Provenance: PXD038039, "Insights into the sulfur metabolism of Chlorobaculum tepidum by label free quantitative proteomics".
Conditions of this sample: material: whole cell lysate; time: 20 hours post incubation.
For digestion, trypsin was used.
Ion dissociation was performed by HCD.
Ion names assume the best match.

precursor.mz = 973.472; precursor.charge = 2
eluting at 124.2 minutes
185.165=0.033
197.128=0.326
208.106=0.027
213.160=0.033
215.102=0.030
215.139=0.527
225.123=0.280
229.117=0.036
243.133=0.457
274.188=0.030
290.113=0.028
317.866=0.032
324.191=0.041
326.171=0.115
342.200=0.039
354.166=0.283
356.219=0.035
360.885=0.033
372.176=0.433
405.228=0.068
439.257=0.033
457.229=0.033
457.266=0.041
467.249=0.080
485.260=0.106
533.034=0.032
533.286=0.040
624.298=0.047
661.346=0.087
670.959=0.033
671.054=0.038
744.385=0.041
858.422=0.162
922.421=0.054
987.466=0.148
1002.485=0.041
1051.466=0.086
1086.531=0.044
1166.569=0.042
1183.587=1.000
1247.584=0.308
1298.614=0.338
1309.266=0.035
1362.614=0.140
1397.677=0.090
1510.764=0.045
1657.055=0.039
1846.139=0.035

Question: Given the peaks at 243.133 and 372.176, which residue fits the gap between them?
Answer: For a gap of 129.043, the match is glutamate (E), with residue mass 129.043.

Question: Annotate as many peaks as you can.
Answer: 274.188 is y2; 405.228 is y3; 533.286 is y4; 661.346 is y6; 922.421 is y8; 1051.466 is y9; 1247.584 is y11; 624.298 is y11(2+); 1362.614 is y12; 243.133 is b2; 372.176 is b3; 485.260 is b4; 744.385 is y7-CH4SO; 858.422 is y8-CH4SO; 987.466 is y9-CH4SO; 1086.531 is y10-CH4SO; 1183.587 is y11-CH4SO; 1298.614 is y12-CH4SO; 1397.677 is y13-CH4SO; 1510.764 is y14-CH4SO; 225.123 is b2-H2O; 354.166 is b3-H2O; 467.249 is b4-H2O; 215.139 is a2; 457.266 is a4; 185.165 is internal LV-CO; 197.128 is internal PV; 213.160 is internal LV; 215.102 is internal VD; 229.117 is internal VE; 324.191 is internal ELV-H2O; 326.171 is internal PVE; 342.200 is internal ELV; 356.219 is internal IEL; 457.229 is internal ELVD

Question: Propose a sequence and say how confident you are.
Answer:
1) EIELVDPVENM[Oxidation]GAQMVR, 0.99

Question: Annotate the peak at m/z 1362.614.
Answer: Peak m/z 1362.614 -> y12: the last 12 residues (DPVENMGAQMVR), charge 1+.

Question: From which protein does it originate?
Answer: Chaperonin GroEL (groEL, Q8KF02), residues 59 to 75.

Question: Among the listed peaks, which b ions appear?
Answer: b2, b3 and b4.